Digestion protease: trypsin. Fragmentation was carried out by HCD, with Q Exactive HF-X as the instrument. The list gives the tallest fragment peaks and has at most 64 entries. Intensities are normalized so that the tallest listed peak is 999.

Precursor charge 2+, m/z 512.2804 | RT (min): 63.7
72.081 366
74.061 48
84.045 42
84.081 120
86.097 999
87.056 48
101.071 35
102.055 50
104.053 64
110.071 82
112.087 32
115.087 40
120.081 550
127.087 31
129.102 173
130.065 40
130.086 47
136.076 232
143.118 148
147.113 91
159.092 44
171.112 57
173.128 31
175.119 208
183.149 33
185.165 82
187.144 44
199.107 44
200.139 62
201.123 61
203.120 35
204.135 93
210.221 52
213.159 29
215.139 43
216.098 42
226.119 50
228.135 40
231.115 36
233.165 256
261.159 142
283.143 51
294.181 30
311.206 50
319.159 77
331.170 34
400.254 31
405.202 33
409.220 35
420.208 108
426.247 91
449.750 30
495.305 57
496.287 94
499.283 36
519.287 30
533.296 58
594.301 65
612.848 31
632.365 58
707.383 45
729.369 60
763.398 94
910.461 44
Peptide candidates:
  IFMVITDGK	0.99
PTMs: none; Calculated monoisotopic mass: 1022.5471 Da; Error: -0.8 ppm; Explained intensity: 61%; Backbone bonds with an ion: 8 of 8; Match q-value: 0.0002; Stretches of unproven order: none
Peak identities:
immonium V: 72.081
immonium T: 74.061
immonium K-NH3: 84.081
immonium L/I: 86.097
immonium M: 104.053
immonium F: 120.081
y1-H2O: 129.102
y1-NH3: 130.086
y1: 147.113
int(VI-CO): 185.165
int(IT-CO): 187.144
int(MV-CO): 203.120
y2: 204.135
int(VI): 213.159
int(IT): 215.139
int(MV): 231.115
a2: 233.165
b2: 261.159
y3: 319.159
y4: 420.208
y5: 533.296
y6: 632.365
y7: 763.398
y8: 910.461